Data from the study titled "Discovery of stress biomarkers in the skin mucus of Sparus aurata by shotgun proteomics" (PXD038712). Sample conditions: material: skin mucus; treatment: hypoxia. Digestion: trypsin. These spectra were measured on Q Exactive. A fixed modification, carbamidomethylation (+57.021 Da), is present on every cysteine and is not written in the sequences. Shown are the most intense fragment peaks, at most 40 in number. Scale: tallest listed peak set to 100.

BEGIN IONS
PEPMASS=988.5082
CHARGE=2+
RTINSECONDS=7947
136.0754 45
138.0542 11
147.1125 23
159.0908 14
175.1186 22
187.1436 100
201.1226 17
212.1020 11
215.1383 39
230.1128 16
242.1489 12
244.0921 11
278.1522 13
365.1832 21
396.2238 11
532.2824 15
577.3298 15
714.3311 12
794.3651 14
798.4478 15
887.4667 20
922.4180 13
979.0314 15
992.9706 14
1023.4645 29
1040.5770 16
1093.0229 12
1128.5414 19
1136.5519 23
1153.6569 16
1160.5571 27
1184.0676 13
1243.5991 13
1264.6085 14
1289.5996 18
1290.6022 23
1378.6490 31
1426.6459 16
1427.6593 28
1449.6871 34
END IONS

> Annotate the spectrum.
| m/z | ion |
|---|---|
| 175.1186 | y1 +R |
| 532.2824 | y4 +QTQ |
| 794.3651 | y6 +MM |
| 922.4180 | y7 +Q |
| 1023.4645 | y8 +T |
| 1136.5519 | y9 +L |
| 1264.6085 | y10 +Q |
| 1378.6490 | y11 +N |
| 1449.6871 | y12 +A |
| 396.2238 | b4-H2O |

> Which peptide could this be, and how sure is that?
LAQTLANQLTQMMQTQR (near certain, 99%)
Likely co-fragmented peptide: TLSSSTQASIEIDSLHEGTDFYTSITR (3+, m/z 987.14): b2 215.1383, y5 577.3298, y10 1160.5571, y11 1289.5996, y12 1426.6459